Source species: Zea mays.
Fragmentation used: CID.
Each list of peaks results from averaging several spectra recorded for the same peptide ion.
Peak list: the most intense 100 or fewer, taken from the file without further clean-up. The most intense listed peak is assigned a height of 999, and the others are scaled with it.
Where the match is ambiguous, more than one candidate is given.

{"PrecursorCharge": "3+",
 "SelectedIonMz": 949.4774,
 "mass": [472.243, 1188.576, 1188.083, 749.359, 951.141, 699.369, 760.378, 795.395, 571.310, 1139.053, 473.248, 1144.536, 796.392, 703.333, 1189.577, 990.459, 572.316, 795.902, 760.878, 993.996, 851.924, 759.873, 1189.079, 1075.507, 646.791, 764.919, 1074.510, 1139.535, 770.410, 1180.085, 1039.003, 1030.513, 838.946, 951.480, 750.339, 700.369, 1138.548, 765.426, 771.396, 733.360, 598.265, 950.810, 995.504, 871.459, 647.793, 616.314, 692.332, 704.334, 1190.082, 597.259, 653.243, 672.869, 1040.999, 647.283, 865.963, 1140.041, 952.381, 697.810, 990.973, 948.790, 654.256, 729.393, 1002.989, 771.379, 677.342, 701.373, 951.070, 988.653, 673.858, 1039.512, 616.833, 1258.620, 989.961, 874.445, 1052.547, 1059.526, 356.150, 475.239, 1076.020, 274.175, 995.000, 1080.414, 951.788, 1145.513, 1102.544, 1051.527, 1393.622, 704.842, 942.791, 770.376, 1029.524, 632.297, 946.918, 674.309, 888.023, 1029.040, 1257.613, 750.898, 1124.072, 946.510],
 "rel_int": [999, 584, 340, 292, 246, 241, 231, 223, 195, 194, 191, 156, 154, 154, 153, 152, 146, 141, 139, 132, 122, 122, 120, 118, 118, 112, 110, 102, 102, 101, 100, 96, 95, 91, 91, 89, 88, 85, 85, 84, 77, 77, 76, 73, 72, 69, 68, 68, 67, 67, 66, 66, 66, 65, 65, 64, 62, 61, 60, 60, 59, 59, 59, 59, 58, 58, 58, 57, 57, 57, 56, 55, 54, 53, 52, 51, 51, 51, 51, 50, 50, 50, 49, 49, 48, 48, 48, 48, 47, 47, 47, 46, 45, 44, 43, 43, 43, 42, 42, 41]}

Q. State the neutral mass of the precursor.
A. Taking the proton mass 1.00728 off the m/z and then multiplying by 3 gives 2845.410 Da.

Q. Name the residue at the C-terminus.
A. Arginine, R.

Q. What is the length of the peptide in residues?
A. Number of residues: 26.

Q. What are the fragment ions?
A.
y4	472.24
y5	571.31
y6	699.37
y7	770.41
y9	1029.52
y10	1144.54
y11	1257.61
b6	653.24
b9	952.38
b10	1080.41
b11 2+	597.26
b12 2+	646.79
b13 2+	703.33
b14 2+	759.87
b15 2+	795.40
b16 2+	851.92
b19 2+	1039.00
b20 2+	1074.51
b21 2+	1138.55
b22 2+	1188.08
y4 M+1	473.25
y5 M+1	572.32
b12 2+ M+1	647.28
b12 2+ M+2	647.79
y6 M+1	700.37
y6 M+2	701.37
b15 2+ M+1	795.90
b15 2+ M+2	796.39
b19 2+ M+1	1039.51
b21 2+ M+1	1139.05
b22 2+ M+1	1188.58
b22 2+ M+2	1189.08
b22 2+ M+3	1189.58
y11 M+1	1258.62

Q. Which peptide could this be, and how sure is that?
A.
- HEAGEEPMAQLVLLALDC[+57.0215]VAQVPEAR, 99%

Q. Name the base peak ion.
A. The annotation at m/z 472.243 is y4, which stands for the last 4 residues (PEAR), charge 1+.